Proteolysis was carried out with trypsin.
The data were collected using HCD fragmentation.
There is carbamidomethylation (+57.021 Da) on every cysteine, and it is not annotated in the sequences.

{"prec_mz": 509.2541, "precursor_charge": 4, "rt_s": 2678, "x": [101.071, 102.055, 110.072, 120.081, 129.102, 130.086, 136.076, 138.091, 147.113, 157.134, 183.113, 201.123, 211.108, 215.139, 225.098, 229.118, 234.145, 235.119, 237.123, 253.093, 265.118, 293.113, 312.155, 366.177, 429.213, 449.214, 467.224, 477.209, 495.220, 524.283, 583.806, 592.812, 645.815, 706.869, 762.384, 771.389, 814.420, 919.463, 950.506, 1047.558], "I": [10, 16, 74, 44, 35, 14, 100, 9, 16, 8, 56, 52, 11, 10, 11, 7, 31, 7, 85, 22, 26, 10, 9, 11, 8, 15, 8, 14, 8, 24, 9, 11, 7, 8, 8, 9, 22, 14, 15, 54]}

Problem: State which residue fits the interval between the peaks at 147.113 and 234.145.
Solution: The gap comes to 87.032. The residue that fits is serine (S), residue mass 87.032.

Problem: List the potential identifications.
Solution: EVTYELDHPGFQIRDSK (confidence 99%)

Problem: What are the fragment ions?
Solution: 101.071 is immonium Q; 102.055 is a1; 110.072 is immonium H; 120.081 is immonium F; 129.102 is y1-H2O; 130.086 is y1-NH3; 136.076 is immonium Y; 147.113 is y1; 201.123 is a2; 211.108 is b2-H2O; 225.098 is internal-DH-CO; 229.118 is b2; 234.145 is y2; 235.119 is internal-HP; 237.123 is internal-TY-CO; 253.093 is internal-DH; 265.118 is internal-TY; 293.113 is internal-YE; 312.155 is b3-H2O; 366.177 is internal-LDH; 495.220 is internal-ELDH; 524.283 is y9++; 583.806 is y10-H2O++; 592.812 is y10++; 706.869 is y12++; 762.384 is y13-H2O++; 771.389 is y13++; 950.506 is y8; 1047.558 is y9

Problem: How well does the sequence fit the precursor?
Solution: The error is +0.9 ppm, given a calculated m/z of 509.2536.

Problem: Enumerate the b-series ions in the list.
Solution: b2.